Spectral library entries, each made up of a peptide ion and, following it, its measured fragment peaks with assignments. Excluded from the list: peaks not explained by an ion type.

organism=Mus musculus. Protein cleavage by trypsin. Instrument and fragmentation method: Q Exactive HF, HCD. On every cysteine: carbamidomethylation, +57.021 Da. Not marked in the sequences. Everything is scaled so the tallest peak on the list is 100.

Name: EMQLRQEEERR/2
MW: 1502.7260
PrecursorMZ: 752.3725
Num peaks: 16
157.11 4 y1-18
175.12 100 y1
313.21 3 y2-18
331.22 9 y2
460.26 6 y3
589.31 5 y4
658.33 3 b5
665.31 6 b10^2
687.85 3 y10^2
743.36 28 precursor-18^2
743.86 50 precursor-17^2
915.44 5 b7
1044.47 6 b8
1173.52 8 b9
1312.59 3 b10-17
1329.62 28 b10
Assignment confidence: high, 99%